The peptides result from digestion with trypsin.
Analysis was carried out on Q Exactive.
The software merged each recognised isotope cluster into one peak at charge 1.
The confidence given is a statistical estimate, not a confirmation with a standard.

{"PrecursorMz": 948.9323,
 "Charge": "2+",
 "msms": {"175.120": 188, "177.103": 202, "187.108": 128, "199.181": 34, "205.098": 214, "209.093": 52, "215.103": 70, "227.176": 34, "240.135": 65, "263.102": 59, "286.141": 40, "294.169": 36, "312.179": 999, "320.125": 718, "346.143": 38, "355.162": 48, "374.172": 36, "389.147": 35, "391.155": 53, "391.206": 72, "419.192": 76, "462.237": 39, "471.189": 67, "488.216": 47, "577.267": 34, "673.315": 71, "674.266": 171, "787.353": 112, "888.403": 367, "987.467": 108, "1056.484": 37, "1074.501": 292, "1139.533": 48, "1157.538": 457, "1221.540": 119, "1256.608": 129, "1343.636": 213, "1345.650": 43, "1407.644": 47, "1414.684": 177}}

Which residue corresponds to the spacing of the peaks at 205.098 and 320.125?
Gap: 115.027 | Match: aspartate (D) | Residue mass: 115.027

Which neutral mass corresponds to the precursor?
In daltons, 1895.850, from (m/z − 1.00728) × 2.

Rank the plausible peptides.
GFDVASVM(+15.99)SVTLSC(+57.02)DHR
Probability: 99%
Not ruled out: none found

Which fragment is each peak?
175.120 (y1), 177.103 (a2), 187.108 (SV internal), 205.098 (b2), 215.103 (DV internal), 263.102 (FD internal), 286.141 (DVA internal), 294.169 (y2-18), 312.179 (y2), 320.125 (b3), 419.192 (b4), 577.267 (b6), 674.266 (y5), 787.353 (y6), 888.403 (y7), 987.467 (y8), 1056.484 (y9-18), 1074.501 (y9), 1157.538 (y10-64), 1221.540 (y10), 1256.608 (y11-64), 1343.636 (y12-64), 1407.644 (y12), 1414.684 (y13-64)